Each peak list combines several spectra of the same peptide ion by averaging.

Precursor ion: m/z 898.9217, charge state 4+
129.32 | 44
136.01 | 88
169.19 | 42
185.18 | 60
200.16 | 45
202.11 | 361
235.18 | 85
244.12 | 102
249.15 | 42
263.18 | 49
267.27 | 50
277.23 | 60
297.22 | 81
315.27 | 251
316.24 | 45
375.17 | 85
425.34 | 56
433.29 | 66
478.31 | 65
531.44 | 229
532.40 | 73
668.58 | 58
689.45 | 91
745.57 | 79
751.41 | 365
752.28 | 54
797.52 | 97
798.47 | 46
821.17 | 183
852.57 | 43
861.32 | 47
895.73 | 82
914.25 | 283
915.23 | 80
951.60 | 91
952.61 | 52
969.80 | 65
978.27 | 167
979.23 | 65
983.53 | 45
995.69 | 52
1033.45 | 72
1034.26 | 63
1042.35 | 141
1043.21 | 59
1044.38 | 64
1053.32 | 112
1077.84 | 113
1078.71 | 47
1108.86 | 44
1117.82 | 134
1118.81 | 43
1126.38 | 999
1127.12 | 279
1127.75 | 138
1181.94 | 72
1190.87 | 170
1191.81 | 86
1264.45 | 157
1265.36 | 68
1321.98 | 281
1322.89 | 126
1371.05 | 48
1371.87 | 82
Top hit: SNLYMDQVDFEPAQQWSATRLEADEHPSTVK
Match confidence: almost certain
Share of listed intensity explained: 59%
Residues the ladder does not order: S1-N2, M5-Q7, S17-E22, A23-D24, P27-K31
Assigned peaks: 185.18 (b2-NH3), 202.11 (b2), 297.22 (b3-H2O), 315.27 (b3), 478.31 (b4), 531.44 (y5), 532.40 (y5 isotope), 668.58 (y6), 751.41 (y20(3+)), 797.52 (y7), 798.47 (y7 isotope), 821.17 (y15(2+)), 852.57 (b7), 914.25 (y16(2+)), 951.60 (b8), 952.61 (b8 isotope), 978.27 (y17(2+)), 983.53 (y9), 1042.35 (y18(2+)), 1077.84 (y19(2+)), 1126.38 (y20(2+)), 1190.87 (y21(2+)), 1264.45 (y22(2+)), 1321.98 (y23(2+))

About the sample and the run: Organism: Zea mays. Ion dissociation was performed by HCD. Fragment m/z values are accurate only to about 0.5.